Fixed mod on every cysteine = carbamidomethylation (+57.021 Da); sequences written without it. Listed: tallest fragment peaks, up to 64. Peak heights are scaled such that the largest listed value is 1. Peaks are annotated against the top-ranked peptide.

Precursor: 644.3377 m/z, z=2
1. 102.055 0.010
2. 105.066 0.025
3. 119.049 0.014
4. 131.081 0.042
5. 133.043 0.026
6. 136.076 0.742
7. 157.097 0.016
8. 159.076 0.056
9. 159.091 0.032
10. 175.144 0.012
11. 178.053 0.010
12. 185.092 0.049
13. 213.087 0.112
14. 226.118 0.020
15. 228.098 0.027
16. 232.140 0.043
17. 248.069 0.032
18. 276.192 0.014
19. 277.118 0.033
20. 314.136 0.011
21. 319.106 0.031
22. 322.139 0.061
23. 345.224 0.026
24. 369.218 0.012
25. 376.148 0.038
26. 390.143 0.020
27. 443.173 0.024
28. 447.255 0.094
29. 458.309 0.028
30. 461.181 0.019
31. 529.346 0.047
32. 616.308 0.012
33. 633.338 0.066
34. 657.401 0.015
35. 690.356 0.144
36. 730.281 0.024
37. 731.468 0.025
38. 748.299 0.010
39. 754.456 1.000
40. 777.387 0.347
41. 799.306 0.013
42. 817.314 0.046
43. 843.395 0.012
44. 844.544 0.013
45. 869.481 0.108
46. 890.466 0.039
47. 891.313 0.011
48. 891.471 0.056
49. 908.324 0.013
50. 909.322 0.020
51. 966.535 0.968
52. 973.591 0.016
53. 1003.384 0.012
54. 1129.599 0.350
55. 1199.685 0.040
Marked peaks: 232.140: y2 +GR | 345.224: y3 +I | 458.309: y4 +L | 529.346: y5 +A | 657.401: y6 +Q | 754.456: y7 +P | 869.481: y8 +D | 966.535: y9 +P | 1129.599: y10 +Y | 159.076: b2 +SA | 322.139: b3 +Y | 369.218: y7-NH3++ | 131.081: a2 | 185.092: int(PD-CO) | 213.087: int(PD) | 226.118: int(PQ) | 376.148: int(YPD) | 136.076: imm(Y)
Assignment: SAYPDPQALIGR
Confidence: confident
Elemental formula: C57H90N16O18 | Intensity explained: 73% | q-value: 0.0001 | Protein: Methionine--tRNA ligase (metG, Q8X7E7) | Location: 618-629 | Neutral mass: 1286.661 Da

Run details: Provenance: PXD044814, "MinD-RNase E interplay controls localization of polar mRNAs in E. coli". The biological source of the sample is Escherichia coli. Experimental condition: strain: chi1488 (minicell-producing); material: minicells (cell poles); extract: anti-GFP pull-down of MS2-GFP-bound RNA, on-bead tryptic digest. Enzyme used for proteolysis: trypsin. The spectra were recorded on Q Exactive Plus. Charge deconvolution was applied to those fragments whose charge was readable.